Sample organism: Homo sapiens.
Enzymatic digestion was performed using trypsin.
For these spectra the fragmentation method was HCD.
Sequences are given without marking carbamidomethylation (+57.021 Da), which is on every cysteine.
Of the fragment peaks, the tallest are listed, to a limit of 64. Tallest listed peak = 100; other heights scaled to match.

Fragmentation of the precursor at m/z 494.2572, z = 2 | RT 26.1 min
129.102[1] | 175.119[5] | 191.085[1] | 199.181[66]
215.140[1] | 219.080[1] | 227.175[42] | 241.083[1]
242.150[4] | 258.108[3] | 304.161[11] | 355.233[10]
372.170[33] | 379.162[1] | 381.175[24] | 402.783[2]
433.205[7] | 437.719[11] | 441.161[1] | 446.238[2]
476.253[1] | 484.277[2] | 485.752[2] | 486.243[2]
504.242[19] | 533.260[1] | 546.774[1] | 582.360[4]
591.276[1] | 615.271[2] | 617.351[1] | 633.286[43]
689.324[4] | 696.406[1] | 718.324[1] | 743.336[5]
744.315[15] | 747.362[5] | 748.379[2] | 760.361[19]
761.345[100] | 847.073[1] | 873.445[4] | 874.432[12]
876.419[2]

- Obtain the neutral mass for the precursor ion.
  The calculation (m/z − 1.00728) × 2 returns 986.500 Da.

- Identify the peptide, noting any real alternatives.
  - LLQEAEQ[Deamidated]R [99%]

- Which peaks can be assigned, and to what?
  175.119 [y1], 199.181 [a2], 227.175 [b2], 242.150 [internal LQ], 258.108 [internal QE], 304.161 [y2], 355.233 [b3], 372.170 [y6-H2O(2+)], 381.175 [y6(2+)], 433.205 [y3], 437.719 [y7(2+)], 484.277 [b4], 485.752 [prec-NH3(2+)], 504.242 [y4], 615.271 [y5-H2O], 633.286 [y5], 743.336 [y6-H2O], 744.315 [y6-NH3], 761.345 [y6], 874.432 [y7]

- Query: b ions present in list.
  b2, b3 and b4.

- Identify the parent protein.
  Conserved oligomeric Golgi complex subunit 4 (COG4, Q9H9E3), residues 187 to 194.

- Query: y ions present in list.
  y1, y2, y3, y4, y5, y6 and y7.